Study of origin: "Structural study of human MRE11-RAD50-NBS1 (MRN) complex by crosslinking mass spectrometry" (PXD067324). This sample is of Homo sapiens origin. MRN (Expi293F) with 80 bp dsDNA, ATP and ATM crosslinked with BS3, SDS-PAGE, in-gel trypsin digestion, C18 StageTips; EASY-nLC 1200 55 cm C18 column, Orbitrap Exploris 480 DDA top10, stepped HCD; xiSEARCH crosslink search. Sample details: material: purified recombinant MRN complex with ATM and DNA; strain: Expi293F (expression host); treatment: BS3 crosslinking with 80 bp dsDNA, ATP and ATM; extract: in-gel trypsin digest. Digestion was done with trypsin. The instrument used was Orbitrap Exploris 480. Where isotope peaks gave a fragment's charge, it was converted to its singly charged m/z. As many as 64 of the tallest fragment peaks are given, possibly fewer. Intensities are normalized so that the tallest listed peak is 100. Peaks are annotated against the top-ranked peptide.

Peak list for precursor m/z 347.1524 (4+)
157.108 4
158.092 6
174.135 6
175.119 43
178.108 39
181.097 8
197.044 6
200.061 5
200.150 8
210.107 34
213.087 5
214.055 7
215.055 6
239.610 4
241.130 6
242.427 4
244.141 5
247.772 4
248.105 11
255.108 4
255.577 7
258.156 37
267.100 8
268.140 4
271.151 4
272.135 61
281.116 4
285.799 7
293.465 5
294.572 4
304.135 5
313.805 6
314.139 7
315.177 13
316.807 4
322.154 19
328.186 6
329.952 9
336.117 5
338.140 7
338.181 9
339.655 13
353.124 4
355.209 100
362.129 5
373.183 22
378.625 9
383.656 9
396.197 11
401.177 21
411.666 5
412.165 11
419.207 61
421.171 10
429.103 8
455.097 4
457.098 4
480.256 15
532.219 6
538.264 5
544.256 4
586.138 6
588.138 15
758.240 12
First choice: unidentified
Observed mass: 1384.580 Da